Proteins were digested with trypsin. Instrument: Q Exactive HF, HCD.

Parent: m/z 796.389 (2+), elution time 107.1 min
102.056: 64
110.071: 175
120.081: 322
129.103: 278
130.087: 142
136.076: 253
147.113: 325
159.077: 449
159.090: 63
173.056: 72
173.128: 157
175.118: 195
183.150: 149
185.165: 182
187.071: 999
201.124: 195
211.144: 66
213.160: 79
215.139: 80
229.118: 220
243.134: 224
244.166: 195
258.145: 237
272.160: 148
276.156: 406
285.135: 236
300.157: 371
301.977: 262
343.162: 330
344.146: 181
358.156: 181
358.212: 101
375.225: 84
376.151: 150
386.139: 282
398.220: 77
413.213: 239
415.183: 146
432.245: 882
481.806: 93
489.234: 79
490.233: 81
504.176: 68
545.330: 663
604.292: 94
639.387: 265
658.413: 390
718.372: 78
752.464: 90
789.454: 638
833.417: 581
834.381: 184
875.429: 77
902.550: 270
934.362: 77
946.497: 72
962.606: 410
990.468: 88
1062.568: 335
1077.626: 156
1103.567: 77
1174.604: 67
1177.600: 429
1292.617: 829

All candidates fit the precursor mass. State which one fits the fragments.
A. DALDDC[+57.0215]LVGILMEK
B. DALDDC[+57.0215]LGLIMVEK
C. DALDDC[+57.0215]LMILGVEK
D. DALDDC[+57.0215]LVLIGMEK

C (DALDDC[+57.0215]LMILGVEK). Matches among the b and y ions: 10 for A, 11 for B, 14 for C and 10 for D.

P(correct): 0.99
What each peak is: 102.056: E immonium | 129.103: y1-H2O | 130.087: y1-NH3 | 147.113: y1 | 159.077: a2 | 187.071: b2 | 201.124: internal-LD-CO | 229.118: internal-LD | 258.145: y2-H2O | 272.160: a3 | 276.156: y2 | 300.157: b3 | 344.146: internal-LDD | 375.225: y3 | 415.183: b4 | 432.245: y4 | 504.176: internal-LDDC[+57.0215] | 545.330: y5 | 658.413: y6 | 789.454: y7 | 934.362: b8 | 1062.568: y9 | 1177.600: y10 | 1292.617: y11